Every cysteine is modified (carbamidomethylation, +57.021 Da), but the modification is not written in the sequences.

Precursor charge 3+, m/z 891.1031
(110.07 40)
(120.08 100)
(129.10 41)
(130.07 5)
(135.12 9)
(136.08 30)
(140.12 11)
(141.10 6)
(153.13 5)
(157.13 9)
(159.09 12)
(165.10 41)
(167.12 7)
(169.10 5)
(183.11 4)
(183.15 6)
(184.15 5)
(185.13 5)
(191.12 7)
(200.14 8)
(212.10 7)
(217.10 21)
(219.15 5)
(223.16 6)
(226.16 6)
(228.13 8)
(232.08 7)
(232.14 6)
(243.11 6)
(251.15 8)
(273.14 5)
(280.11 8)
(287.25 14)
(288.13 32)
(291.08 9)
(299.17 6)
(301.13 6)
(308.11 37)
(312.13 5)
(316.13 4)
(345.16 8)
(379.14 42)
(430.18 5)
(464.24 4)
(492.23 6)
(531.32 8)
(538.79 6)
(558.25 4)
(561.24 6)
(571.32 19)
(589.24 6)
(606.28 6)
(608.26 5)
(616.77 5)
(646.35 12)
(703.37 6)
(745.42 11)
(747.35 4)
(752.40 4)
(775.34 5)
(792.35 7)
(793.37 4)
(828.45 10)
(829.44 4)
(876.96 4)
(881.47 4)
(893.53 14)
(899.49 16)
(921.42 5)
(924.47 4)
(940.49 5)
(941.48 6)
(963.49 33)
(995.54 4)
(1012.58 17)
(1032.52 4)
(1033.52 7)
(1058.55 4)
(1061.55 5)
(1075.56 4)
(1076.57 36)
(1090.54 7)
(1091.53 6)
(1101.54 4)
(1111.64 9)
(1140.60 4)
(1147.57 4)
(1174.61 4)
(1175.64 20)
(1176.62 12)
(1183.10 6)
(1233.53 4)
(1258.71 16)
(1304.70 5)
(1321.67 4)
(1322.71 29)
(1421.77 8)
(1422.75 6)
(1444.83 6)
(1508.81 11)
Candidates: {"FCALNWENQSVFVLAM[+15.9949]VDEDK[+6.0201]K[+6.0201]": 0.99}
Modifications: oxidation on M16, a heavy SILAC label on K21 and a heavy SILAC label on K22 | Precursor error: +0.5 ppm | Matched intensity: 58% | Cleavages seen: 16 of 21 | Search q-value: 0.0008 | Order taken from the database: F1-C2, E7-Q9, A15-M16, E19-D20
Fragment matches: immonium F at 120.08, y1-H2O at 135.12, y1 at 153.13, int AL-CO at 157.13, immonium W at 159.09, int AL at 185.13, int LN-CO at 200.14, int LN at 228.13, int CA at 232.08, int NQ at 243.11, int NW-CO at 273.14, a2 at 280.11, y2 at 287.25, int WE-CO at 288.13, int ALN at 299.17, int NW at 301.13, b2 at 308.11, int WE at 316.13, int CAL at 345.16, b3 at 379.14, int NWE at 430.18, a4 at 464.24, b4 at 492.23, y4 at 531.32, y9++ at 538.79, b5-NH3 at 589.24, b5 at 606.28, y5 at 646.35, y6 at 745.42, b6 at 792.35, y7-CH4SO at 828.45, y8-CH4SO at 899.49, y16++ at 940.49, y8 at 963.49, y9-CH4SO at 1012.58, y17++ at 1033.52, y9-H2O at 1058.55, y9 at 1076.57, y18++ at 1090.54, y10-CH4SO at 1111.64, y10 at 1175.64, y11-CH4SO at 1258.71, y11-H2O at 1304.70, y11 at 1322.71, y12 at 1421.77, y13 at 1508.81

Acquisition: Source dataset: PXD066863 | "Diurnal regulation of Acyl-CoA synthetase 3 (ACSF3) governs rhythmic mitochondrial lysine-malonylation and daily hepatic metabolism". Organism(s): Mus musculus. Recorded for this sample: material: liver; genotype: Acsf3 knockdown (sh-Acsf3); time: 21 hour; extract: anti-malonyl-lysine antibody enrichment; spike-in: heavy SILAC liver reference mix. Protein digestion was performed with trypsin. The instrument was Orbitrap Exploris 480, and the fragmentation method was HCD.